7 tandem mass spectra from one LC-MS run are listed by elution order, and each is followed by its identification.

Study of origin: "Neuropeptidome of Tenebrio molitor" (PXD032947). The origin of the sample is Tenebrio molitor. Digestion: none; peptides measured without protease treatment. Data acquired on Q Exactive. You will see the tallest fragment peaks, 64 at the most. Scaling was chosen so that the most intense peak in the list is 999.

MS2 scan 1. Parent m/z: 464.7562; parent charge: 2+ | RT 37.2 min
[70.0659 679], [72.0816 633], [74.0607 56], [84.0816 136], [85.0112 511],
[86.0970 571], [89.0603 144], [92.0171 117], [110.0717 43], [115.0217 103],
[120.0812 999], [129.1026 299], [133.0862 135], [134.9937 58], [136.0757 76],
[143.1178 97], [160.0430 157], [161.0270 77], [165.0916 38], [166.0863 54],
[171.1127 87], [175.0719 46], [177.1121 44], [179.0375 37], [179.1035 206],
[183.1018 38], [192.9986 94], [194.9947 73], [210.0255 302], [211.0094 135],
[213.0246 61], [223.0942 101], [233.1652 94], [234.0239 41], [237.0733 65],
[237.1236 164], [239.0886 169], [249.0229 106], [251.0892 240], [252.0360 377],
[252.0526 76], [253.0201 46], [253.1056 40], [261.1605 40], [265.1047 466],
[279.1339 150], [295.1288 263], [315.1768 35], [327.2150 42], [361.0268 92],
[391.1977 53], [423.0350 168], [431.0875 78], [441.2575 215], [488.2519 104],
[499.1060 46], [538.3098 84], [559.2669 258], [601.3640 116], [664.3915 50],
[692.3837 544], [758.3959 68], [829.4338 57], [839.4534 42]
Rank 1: VARNPPGFA 99%
Mods: none; Elemental formula: C42H65N13O11; Monoisotopic mass: 927.4926 Da; Source protein: RRM domain-containing protein (GEV33_009451, A0A8J6L893)
Interpreted peaks: 120.08 [imm(F)]; 70.07 [imm(P)]; 72.08 [imm(V)]; 692.38 [b7]; 441.26 [b4]; 237.12 [y2]; 488.25 [y5]; 143.12 [a2]; 171.11 [b2]; 538.31 [b5]; 758.40 [y7]; 829.43 [y8]; 391.20 [y4]; 664.39 [a7]; 839.45 [b8]; 327.22 [b3]

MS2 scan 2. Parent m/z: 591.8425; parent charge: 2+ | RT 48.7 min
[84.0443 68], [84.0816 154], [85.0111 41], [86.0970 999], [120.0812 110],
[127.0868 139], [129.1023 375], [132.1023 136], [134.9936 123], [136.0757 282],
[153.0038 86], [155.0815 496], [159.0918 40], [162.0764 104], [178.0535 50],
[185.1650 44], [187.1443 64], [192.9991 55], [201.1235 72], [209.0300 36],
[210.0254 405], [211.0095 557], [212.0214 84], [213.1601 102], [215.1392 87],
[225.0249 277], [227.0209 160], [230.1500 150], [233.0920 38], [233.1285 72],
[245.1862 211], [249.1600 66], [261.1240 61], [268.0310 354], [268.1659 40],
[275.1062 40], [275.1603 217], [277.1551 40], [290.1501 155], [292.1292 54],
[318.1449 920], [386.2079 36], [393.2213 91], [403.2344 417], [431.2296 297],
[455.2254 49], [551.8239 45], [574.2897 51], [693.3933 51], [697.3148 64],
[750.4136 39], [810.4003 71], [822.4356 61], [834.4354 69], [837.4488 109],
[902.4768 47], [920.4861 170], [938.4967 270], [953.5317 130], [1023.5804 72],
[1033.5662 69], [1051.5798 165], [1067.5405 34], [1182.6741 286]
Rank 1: TKKTSFGSTLL 99%
Mods: none; Elemental formula: C53H91N13O17; Monoisotopic mass: 1181.6656 Da; Source protein: arginine kinase (GEV33_003663, A0A8J6LH90)
Interpreted peaks: 86.10 [imm(L/I)]; 1182.67 [prec]; 938.50 [b9]; 245.19 [y2]; 920.49 [b9-H2O]; 1051.58 [b10]; 84.08 [imm(K-NH3)]; 230.15 [b2]; 132.10 [y1]; 953.53 [y9]; 120.08 [imm(F)]; 837.45 [b8]; 1023.58 [a10]; 1033.57 [b10-H2O]; 292.13 [int(SFG)]; 693.39 [b6]; 750.41 [b7]

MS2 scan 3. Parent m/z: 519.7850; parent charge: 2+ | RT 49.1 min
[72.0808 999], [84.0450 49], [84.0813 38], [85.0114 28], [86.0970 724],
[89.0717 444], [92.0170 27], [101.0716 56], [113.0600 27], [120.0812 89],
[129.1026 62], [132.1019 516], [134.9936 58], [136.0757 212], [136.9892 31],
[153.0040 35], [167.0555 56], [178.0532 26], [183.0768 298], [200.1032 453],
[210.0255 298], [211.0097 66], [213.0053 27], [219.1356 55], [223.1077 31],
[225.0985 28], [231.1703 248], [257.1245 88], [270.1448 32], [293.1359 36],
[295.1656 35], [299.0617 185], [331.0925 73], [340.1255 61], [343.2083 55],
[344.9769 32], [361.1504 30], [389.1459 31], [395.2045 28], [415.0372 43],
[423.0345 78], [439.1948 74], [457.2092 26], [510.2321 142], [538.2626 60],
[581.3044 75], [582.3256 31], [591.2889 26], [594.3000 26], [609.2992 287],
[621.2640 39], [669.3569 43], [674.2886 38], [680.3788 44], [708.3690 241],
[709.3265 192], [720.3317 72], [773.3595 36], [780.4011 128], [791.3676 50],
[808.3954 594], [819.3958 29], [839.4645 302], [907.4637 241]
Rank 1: AQGISHDVVL 99%
Mods: none; Elemental formula: C45H75N13O15; Monoisotopic mass: 1037.5506 Da; Source protein: L-lactate dehydrogenase (GEV33_011282, A0A8J6L587)
Interpreted peaks: 72.08 [imm(V)]; 86.10 [imm(L/I)]; 808.40 [b8]; 132.10 [y1]; 200.10 [b2]; 839.46 [y8]; 183.08 [b2-NH3]; 231.17 [y2]; 907.46 [b9]; 709.33 [b7]; 780.40 [a8]; 257.12 [b3]; 439.19 [int(SHDV)]; 340.13 [int(SHD)]; 101.07 [imm(Q)]; 791.37 [b8-NH3]; 84.05 [imm(Q-NH3)]; 669.36 [y6]; 582.33 [y5]; 225.10 [int(SH)]; 395.20 [int(GISH)]; 594.30 [b6]

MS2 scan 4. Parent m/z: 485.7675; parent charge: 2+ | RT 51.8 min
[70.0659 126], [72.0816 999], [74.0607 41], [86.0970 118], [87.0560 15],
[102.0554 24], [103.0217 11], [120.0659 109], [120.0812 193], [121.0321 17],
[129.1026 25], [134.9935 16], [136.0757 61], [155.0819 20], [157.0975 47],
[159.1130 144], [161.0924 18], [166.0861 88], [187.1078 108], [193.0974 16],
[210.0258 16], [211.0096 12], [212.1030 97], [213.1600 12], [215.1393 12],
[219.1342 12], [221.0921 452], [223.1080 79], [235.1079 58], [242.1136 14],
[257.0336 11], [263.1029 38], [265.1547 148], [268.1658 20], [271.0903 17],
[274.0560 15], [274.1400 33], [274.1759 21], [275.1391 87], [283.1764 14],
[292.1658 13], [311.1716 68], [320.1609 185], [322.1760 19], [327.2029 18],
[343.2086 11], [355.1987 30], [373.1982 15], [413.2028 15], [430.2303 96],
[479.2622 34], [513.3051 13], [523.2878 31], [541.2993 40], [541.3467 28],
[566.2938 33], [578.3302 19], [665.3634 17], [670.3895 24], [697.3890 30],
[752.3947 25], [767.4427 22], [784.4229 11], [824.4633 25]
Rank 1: SVSPGLPNVT 98%
Mods: none; Elemental formula: C42H71N11O15; Monoisotopic mass: 969.5131 Da; Source protein: (S)-3-amino-2-methylpropionate transaminase (GEV33_007176, A0A8J6LCL6)
Interpreted peaks: 72.08 [imm(V)]; 159.11 [a2]; 70.07 [imm(P)]; 86.10 [imm(L/I)]; 120.07 [y1]; 187.11 [b2]; 212.10 [int(PN)]; 430.23 [y4]; 311.17 [int(PNV)]; 74.06 [imm(T)]; 541.30 [b6]; 479.26 [int(PGLPN)]; 274.14 [b3]; 523.29 [b6-H2O]; 355.20 [int(SPGL)]; 697.39 [y7]; 752.39 [b8]; 102.06 [y1-H2O]; 155.08 [int(PG)]; 268.17 [int(PGL)]; 578.33 [int(PGLPNV)]; 87.06 [imm(N)]; 413.20 [y4-NH3]; 242.11 [int(SPG)]; 513.31 [a6]; 219.13 [y2]; 784.42 [y8]

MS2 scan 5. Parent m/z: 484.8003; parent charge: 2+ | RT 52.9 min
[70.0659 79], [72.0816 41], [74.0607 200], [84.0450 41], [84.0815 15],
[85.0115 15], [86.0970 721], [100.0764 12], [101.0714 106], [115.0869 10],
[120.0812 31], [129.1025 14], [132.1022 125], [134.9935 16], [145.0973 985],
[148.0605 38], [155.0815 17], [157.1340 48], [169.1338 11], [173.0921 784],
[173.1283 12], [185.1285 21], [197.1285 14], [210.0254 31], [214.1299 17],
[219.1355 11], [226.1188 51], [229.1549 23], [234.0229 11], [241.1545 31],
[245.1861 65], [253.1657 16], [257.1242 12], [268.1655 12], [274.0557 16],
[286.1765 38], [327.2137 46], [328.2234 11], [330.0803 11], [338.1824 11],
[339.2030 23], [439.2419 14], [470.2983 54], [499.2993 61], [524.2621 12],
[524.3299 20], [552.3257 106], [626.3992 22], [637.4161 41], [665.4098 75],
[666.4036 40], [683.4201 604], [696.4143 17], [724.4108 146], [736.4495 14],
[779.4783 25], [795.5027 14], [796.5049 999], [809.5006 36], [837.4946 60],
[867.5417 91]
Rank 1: TALGRPQLL 99%
Mods: none; Elemental formula: C43H77N13O12; Monoisotopic mass: 967.5815 Da; Source protein: Proline dehydrogenase 1, mitochondrial (GEV33_014417, A0A8J6H5N2)
Interpreted peaks: 796.50 [y7]; 145.10 [a2]; 173.09 [b2]; 86.10 [imm(L/I)]; 683.42 [y6]; 74.06 [a1]; 724.41 [b7]; 132.10 [y1]; 101.07 [imm(Q)]; 867.54 [y8]; 70.07 [imm(P)]; 245.19 [y2]; 499.30 [b5]; 837.49 [b8]; 470.30 [y4]; 226.12 [int(PQ)]; 157.13 [int(AL-CO)]; 327.21 [int(LGR)]; 84.05 [imm(Q-NH3)]; 286.18 [b3]; 809.50 [a8]; 779.48 [y7-NH3]; 339.20 [int(PQL)]; 626.40 [y5]; 185.13 [int(AL)]; 214.13 [int(GR)]; 155.08 [b2-H2O]; 696.41 [a7]; 439.24 [int(GRPQ)]; 268.17 [b3-H2O]

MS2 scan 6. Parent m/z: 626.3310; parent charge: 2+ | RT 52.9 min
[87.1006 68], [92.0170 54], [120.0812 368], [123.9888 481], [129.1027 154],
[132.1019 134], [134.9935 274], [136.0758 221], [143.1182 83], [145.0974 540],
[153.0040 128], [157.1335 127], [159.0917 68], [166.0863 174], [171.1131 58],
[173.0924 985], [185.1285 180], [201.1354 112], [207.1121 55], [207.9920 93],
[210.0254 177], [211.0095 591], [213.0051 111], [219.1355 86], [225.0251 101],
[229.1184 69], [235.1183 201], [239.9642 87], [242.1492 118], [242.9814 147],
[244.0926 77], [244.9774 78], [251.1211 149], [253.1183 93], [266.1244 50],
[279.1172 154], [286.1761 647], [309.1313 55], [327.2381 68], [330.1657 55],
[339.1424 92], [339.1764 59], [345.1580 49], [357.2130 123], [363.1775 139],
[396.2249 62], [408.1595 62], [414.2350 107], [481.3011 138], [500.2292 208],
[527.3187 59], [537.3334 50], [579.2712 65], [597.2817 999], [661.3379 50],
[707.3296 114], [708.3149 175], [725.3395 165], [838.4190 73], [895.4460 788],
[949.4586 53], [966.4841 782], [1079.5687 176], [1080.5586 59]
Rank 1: TALAGIQPHQCL 99%
Mods: none; Elemental formula: C54H90N16O16S; Monoisotopic mass: 1250.6441 Da; Source protein: Malic enzyme (GEV33_010636, A0A8J6HDE1)
Interpreted peaks: 597.28 [y5]; 173.09 [b2]; 895.45 [y8]; 966.48 [y9]; 286.18 [b3]; 145.10 [a2]; 500.23 [y4]; 235.12 [int(PH)]; 185.13 [int(AL)]; 1079.57 [y10]; 708.31 [y6-NH3]; 725.34 [y6]; 363.18 [y6(2+)]; 132.10 [y1]; 157.13 [int(AL-CO)]; 357.21 [b4]; 242.15 [int(IQ)]; 414.24 [b5]; 143.12 [int(GI-CO)]; 838.42 [y7]; 396.22 [b5-H2O]; 527.32 [b6]; 171.11 [int(GI)]; 949.46 [y9-NH3]; 266.12 [int(HQ)]; 345.16 [y3-H2O]

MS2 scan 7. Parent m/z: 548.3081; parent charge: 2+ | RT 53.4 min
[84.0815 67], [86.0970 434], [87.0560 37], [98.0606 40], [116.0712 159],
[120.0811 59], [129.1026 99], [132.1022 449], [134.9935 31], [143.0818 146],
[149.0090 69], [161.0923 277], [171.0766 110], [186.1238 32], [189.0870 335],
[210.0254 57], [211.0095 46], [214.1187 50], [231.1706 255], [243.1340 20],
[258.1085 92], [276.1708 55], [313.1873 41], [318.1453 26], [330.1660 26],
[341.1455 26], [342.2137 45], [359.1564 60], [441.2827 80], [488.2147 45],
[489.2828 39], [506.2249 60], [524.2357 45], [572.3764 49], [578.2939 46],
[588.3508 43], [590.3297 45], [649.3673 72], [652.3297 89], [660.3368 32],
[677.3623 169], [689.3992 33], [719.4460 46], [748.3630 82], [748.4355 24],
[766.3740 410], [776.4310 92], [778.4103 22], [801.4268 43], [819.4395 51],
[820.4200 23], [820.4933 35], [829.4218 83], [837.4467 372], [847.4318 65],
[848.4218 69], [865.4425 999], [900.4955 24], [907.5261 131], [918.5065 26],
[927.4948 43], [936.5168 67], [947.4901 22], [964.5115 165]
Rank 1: STSTFKNVVL 99%
Mods: none; Elemental formula: C49H82N12O16; Monoisotopic mass: 1094.5972 Da; Source protein: Fatty acid-binding protein, muscle (GEV33_010106, A0A8J6HDJ3)
Interpreted peaks: 865.44 [b8]; 132.10 [y1]; 86.10 [imm(L/I)]; 766.37 [b7]; 837.45 [a8]; 189.09 [b2]; 161.09 [a2]; 231.17 [y2]; 964.51 [b9]; 907.53 [y8]; 171.08 [b2-H2O]; 258.11 [b3-H2O]; 652.33 [b6]; 748.36 [b7-H2O]; 441.28 [int(KNVV)]; 848.42 [b8-NH3]; 936.52 [a9]; 84.08 [imm(K-NH3)]; 847.43 [b8-H2O]; 359.16 [b4-H2O]; 506.22 [b5-H2O]; 120.08 [imm(F)]; 276.17 [int(FK)]; 214.12 [int(NV)]; 572.38 [y5]; 719.45 [y6]; 342.21 [int(KNV)]; 524.24 [b5]; 313.19 [int(NVV)]; 489.28 [int(FKNV)]; 87.06 [imm(N)]; 820.49 [y7]; 186.12 [int(NV-CO)]; 947.49 [b9-NH3]